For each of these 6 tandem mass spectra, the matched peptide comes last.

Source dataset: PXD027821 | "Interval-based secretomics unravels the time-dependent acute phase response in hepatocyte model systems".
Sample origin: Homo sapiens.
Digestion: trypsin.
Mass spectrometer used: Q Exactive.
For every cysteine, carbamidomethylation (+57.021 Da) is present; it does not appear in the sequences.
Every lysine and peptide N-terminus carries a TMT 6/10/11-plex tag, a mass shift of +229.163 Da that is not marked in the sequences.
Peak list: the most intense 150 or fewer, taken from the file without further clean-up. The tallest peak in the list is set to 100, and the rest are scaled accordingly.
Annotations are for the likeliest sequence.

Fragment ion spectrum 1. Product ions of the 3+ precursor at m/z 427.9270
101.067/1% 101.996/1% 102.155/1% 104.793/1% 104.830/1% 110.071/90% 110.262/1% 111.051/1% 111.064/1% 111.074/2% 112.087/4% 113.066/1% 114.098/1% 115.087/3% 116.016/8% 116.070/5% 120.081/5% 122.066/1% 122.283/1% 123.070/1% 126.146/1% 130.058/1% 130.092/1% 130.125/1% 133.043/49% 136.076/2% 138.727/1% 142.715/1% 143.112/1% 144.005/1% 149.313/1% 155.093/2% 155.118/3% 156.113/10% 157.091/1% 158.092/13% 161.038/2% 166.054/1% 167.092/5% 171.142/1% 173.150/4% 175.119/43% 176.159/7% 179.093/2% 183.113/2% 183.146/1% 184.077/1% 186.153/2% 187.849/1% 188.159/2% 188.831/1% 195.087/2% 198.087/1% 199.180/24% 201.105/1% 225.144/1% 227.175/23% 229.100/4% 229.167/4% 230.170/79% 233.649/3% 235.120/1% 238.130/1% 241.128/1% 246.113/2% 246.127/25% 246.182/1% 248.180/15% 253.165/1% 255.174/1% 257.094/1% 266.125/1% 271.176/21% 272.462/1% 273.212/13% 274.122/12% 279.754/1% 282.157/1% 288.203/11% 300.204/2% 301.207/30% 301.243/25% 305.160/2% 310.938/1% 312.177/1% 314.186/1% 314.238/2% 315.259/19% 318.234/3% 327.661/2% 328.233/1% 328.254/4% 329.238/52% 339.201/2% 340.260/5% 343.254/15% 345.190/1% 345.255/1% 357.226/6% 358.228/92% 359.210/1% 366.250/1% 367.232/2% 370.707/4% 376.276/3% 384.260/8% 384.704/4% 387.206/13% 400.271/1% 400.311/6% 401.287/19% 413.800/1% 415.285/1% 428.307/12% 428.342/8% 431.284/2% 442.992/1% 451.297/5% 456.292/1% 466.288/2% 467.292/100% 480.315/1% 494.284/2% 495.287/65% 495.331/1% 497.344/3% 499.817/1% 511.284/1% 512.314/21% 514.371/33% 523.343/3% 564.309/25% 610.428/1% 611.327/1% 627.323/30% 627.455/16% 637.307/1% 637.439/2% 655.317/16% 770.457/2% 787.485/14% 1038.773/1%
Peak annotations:
175.119	y1
288.203	y2
401.287	y3
514.371	y4
627.455	y5
787.485	y6
301.207	b1
358.228	b2
495.287	b3
655.317	b4
384.704	b5 2+
158.092	y1-NH3
271.176	y2-NH3
384.260	y3-NH3
497.344	y4-NH3
610.428	y5-NH3
770.457	y6-NH3
637.307	b4-H2O
273.212	a1
467.292	a3
627.323	a4
167.092	GH-CO internal
195.087	GH internal
199.180	LL-CO internal
227.175	LL internal
246.127	CL-CO internal
274.122	CL internal
340.260	LLL internal
387.206	CLL internal
110.071	imm H
112.087	imm R-NH3
133.043	imm C(cam)
230.170	whole tag
Candidate sequences:
* AGHCLLLLR: 99%
Molecular formula: C54[13C]4H101N16[15N]O13S; Explained intensity: 70%; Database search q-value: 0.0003; Precursor neutral mass: 1280.759 Da

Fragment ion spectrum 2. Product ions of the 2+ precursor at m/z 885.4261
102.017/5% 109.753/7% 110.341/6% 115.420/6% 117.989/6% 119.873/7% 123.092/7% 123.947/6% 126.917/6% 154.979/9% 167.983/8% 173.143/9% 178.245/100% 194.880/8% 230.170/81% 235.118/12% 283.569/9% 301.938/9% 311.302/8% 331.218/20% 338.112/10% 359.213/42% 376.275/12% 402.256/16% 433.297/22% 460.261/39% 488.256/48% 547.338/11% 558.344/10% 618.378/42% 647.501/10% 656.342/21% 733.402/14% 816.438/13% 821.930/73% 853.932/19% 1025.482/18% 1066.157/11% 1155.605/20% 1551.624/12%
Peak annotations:
376.275	y1
433.297	y2
547.338	y3
618.378	y4
733.402	y5
359.213	b1
488.256	b2
656.342	b4
816.438	y6-CH4SO
331.218	a1
460.261	a2
230.170	whole tag
Candidate sequences:
* EEPAM(+15.99)SM(+15.99)DANGK: 99%
Molecular formula: C66[13C]8H122N16[15N]2O27S2; Explained intensity: 46%; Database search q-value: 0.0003; Precursor neutral mass: 1768.838 Da

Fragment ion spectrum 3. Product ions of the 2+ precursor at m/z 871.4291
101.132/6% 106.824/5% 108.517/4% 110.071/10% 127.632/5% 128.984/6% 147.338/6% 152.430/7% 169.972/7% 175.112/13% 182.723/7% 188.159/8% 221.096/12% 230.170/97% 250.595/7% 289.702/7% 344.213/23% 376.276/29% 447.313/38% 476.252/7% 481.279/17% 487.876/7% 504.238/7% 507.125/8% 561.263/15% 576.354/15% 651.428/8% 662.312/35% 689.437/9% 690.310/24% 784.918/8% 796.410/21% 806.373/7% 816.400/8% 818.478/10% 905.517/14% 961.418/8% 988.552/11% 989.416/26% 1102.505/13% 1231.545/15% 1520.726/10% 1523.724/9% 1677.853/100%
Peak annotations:
376.276	y1
447.313	y2
576.354	y3
689.437	y4
818.478	y5
905.517	y6
344.213	b1
504.238	b2
561.263	b3
690.310	b4
988.552	y7-CH4SO
989.416	b7-CH4SO
1102.505	b8-CH4SO
1231.545	b9-CH4SO
476.252	a2
662.312	a4
230.170	whole tag
Candidate sequences:
* NCGEM(+15.99)SEIEAK: 99%
Molecular formula: C65[13C]8H122N16[15N]2O26S2; Explained intensity: 55%; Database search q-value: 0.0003; Precursor neutral mass: 1740.844 Da

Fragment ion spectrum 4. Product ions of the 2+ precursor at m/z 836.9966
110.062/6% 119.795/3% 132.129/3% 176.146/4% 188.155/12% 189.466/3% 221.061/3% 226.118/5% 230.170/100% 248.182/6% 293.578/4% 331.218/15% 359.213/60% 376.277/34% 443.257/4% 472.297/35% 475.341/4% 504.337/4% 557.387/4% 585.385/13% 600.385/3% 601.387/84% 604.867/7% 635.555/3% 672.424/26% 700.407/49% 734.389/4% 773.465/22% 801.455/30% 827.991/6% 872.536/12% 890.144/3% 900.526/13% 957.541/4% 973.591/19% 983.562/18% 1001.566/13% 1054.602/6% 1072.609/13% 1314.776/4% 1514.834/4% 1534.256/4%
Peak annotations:
376.277	y1
504.337	y2
601.387	y3
672.424	y4
773.465	y5
872.536	y6
973.591	y7
1314.776	y10
359.213	b1
472.297	b2
585.385	b3
700.407	b4
801.455	b5
900.526	b6
1001.566	b7
1072.609	b8
983.562	b7-H2O
1054.602	b8-H2O
331.218	a1
557.387	a3
827.991	precursor-H2O 2+
226.118	PQ internal
230.170	whole tag
Candidate sequences:
* ELLDTVTAPQK: 99%
Molecular formula: C69[13C]8H131N15[15N]2O23; Explained intensity: 88%; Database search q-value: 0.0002; Precursor neutral mass: 1671.979 Da

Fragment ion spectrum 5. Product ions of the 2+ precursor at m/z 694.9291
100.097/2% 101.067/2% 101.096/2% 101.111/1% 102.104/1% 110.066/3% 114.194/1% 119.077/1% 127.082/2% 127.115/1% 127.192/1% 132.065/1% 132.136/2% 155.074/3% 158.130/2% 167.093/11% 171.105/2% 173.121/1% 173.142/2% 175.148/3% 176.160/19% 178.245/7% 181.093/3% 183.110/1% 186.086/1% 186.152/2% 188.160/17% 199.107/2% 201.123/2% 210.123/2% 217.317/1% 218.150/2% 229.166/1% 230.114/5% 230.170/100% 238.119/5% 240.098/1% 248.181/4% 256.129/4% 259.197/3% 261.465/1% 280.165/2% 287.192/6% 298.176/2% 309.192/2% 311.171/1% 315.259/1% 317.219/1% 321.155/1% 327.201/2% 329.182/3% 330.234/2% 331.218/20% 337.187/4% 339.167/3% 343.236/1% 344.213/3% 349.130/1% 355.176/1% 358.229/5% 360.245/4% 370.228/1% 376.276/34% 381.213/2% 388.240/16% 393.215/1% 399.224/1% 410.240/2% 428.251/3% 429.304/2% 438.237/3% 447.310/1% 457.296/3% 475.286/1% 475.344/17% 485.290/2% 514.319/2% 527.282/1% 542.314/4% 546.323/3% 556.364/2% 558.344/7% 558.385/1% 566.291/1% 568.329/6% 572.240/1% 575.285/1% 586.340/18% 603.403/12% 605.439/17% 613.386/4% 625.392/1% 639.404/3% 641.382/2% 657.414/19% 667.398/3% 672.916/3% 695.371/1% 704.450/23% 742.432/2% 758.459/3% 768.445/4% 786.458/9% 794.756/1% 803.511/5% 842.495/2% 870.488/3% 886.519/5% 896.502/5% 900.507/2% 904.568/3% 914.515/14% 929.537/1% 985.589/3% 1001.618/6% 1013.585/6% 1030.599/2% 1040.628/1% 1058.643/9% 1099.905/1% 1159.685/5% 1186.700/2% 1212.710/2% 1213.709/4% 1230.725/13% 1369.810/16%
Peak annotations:
376.276	y1
475.344	y2
603.403	y3
704.450	y4
904.568	y6
1001.618	y7
1058.643	y8
331.218	b1
388.240	b2
485.290	b3
586.340	b4
786.458	b6
914.515	b7
1013.585	b8
344.213	y4-NH3 2+
1040.628	y8-H2O
370.228	b2-H2O
568.329	b4-H2O
667.398	b5-H2O
768.445	b6-H2O
896.502	b7-H2O
360.245	a2
457.296	a3
558.344	a4
758.459	a6
886.519	a7
985.589	a8
238.119	GPT-H2O internal
256.129	GPT internal
280.165	PTV-H2O internal
298.176	PTV internal
311.171	VTQ-H2O internal
329.182	VTQ internal
399.224	PTVT internal
428.251	VTQV internal
527.282	PTVTQ internal
230.170	whole tag
Candidate sequences:
* TGPTVTQVK: 99%
Molecular formula: C56[13C]8H111N13[15N]2O18; Explained intensity: 56%; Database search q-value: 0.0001; Precursor neutral mass: 1387.844 Da

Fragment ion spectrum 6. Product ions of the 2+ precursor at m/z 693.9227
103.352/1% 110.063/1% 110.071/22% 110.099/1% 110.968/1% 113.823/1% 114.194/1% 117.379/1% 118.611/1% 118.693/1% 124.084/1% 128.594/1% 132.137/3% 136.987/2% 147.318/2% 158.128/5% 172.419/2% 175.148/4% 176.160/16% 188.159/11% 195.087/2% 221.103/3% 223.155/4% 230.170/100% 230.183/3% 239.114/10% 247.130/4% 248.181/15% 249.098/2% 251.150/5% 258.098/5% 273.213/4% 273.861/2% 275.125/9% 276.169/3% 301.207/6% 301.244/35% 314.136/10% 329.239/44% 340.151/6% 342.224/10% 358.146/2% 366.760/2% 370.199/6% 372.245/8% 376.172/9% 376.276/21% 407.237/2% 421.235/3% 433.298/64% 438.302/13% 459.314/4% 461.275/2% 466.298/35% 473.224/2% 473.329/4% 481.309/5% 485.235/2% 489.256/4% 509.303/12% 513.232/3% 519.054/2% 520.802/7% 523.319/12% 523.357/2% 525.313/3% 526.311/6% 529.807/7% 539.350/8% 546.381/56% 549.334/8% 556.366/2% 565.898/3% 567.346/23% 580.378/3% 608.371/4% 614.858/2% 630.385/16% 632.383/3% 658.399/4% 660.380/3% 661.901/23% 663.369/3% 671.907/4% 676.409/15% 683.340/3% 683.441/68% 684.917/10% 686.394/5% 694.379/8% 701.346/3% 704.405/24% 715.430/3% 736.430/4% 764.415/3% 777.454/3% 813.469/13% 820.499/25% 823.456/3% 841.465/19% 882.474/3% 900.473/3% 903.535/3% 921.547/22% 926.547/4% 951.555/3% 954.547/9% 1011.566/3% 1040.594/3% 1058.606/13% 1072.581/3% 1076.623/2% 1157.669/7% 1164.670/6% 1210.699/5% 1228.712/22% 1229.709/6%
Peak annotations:
376.276	y1
433.298	y2
546.381	y3
683.441	y4
342.224	y4 2+
820.499	y5
921.547	y6
461.275	y6 2+
1058.606	y7
529.807	y7 2+
329.239	b1
466.298	b2
567.346	b3
704.405	b4
841.465	b5
421.235	b5 2+
954.547	b6
1011.566	b7
903.535	y6-H2O
1040.594	y7-H2O
520.802	y7-H2O 2+
549.334	b3-H2O
686.394	b4-H2O
823.456	b5-H2O
301.244	a1
438.302	a2
539.350	a3
676.409	a4
813.469	a5
926.547	a6
684.917	precursor-H2O 2+
221.103	HT-H2O internal
223.155	HL-CO internal
239.114	HT internal
247.130	HH-CO internal
251.150	HL internal
275.125	HH internal
376.172	HTH internal
489.256	THHL internal
513.232	HTHH internal
110.071	imm H
230.170	whole tag
Candidate sequences:
* VHTHHLGK: 99%
Molecular formula: C57[13C]8H105N17[15N]2O14; Explained intensity: 68%; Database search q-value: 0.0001; Precursor neutral mass: 1385.831 Da